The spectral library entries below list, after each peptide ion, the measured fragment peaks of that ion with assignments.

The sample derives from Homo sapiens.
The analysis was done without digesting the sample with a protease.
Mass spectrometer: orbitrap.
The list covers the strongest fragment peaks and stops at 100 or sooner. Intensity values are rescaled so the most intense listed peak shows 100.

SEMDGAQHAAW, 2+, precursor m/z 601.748
83.660	2	?
83.681	9	?
84.045	4	imm. E-H2O
84.081	1	?
86.097	7	?
89.060	2	?
99.045	2	?
101.071	2	imm. Q
102.055	5	imm. E
103.039	4	?
104.053	35	imm. M
110.072	14	imm. H
119.650	2	?
120.081	2	?
126.055	11	?
129.102	2	?
130.734	4	?
130.746	7	?
130.752	2	?
130.760	5	?
133.086	4	?
136.076	4	?
143.118	2	?
144.066	2	?
154.050	10	?
159.092	10	imm. W
171.077	16	?
171.113	2	?
173.082	2	?
181.109	1	int(HA-CO)
182.082	1	?
188.071	43	?
189.087	89	a2
199.071	2	b2-H2O
201.069	1	?
205.097	28	y1
205.108	2	?
209.104	10	int(HA)
215.104	1	?
216.098	2	?
217.082	100	b2
220.119	1	?
244.094	4	int(DGA)
247.075	8	int(MD)
249.098	1	?
256.166	1	?
259.093	2	?
266.124	2	int(QH)
273.119	1	?
276.135	5	y2
280.140	5	int(HAA)
285.156	2	?
304.097	2	int(MDG)
316.115	2	?
320.135	1	?
328.821	1	?
330.111	2	b3-H2O
337.162	7	int(AQH)
348.122	2	b3
372.189	1	?
391.173	1	?
394.183	7	int(GAQH)
408.199	6	int(AQHA)
419.662	1	b8-H2O^2
437.225	3	?
443.709	1	?
457.279	6	?
465.221	19	?
481.217	3	?
484.230	24	y4
509.210	12	?
523.002	2	?
536.258	17	?
552.252	5	?
580.248	26	?
594.279	2	?
595.264	3	y5-NH3
612.255	5	?
633.220	2	?
633.273	2	?
634.266	1	?
640.252	13	?
651.284	27	?
683.288	3	?
711.288	29	?
740.348	28	y7
754.328	2	?
764.314	2	?
782.325	35	?
828.328	2	?
837.365	2	y8-H2O
855.372	34	y8
893.355	2	?
909.354	2	b9-H2O
913.550	8	?
927.364	11	b9
968.405	3	y9-H2O
986.414	33	y9
998.397	14	b10
1203.602	3	?
Probability: 99%